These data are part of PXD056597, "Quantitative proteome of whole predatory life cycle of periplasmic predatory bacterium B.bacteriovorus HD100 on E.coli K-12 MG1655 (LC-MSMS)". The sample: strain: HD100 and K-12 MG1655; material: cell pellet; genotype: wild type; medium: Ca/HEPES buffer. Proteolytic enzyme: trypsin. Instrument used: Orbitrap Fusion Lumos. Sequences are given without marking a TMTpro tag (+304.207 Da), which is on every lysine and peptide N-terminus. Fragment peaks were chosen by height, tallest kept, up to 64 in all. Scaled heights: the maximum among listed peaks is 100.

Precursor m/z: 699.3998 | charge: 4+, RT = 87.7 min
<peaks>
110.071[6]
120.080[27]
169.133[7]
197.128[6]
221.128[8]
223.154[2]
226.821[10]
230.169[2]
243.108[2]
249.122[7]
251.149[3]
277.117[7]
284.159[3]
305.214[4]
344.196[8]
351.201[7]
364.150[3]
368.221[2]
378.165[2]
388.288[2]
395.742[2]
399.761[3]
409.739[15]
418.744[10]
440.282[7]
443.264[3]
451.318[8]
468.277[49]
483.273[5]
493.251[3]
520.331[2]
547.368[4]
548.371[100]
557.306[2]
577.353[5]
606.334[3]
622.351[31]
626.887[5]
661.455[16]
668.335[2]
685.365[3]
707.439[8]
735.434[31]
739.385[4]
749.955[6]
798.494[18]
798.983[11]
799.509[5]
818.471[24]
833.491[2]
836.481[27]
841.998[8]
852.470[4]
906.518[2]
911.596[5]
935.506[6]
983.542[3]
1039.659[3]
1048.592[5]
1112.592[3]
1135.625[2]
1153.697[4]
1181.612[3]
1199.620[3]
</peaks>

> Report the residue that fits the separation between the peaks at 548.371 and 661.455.
Gap: 113.084 | Match: leucine or isoleucine (L/I) | Residue mass: 113.084

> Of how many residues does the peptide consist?
It has 20 residues.

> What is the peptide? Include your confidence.
YPGLTFESPVFVNGAIHLPK
Probability correct: 0.99

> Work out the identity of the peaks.
548.371 [y2]; 468.277 [b1]; 622.351 [b3]; 735.434 [b4]; 120.080 [imm F]; 836.481 [b5]; 818.471 [b5-H2O]; 661.455 [y3]; 344.196 [internal PVF]; 707.439 [a4]; 451.318 [y1]; 221.128 [internal TF-CO]; 841.998 [y13²⁺]; 277.117 [internal FE]; 249.122 [internal TF]; 440.282 [a1]; 169.133 [internal PV-CO]; 110.071 [imm H]; 197.128 [internal PV]; 749.955 [y11²⁺]; 626.887 [y9²⁺]; 577.353 [y8²⁺]; 911.596 [y5]; 305.214 [cleaved tag]; 1153.697 [y8]; 251.149 [internal IH]; 284.159 [internal SPV]; 399.761 [y4²⁺]; 1039.659 [y7]; 983.542 [b6]; 1112.592 [b7]; 364.150 [internal FES]; 443.264 [internal PVFV]; 1199.620 [b8]; 1181.612 [b8-H2O]; 378.165 [internal TFE]; 243.108 [internal NGA]; 520.331 [y7²⁺]; 557.306 [internal PVFVN]; 906.518 [y14²⁺]; 223.154 [internal IH-CO]; 833.491 [y13-NH3²⁺]

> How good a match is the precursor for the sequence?
m/z calculated: 699.4001. Resulting error: -0.5 ppm.

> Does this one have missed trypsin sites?
None were missed.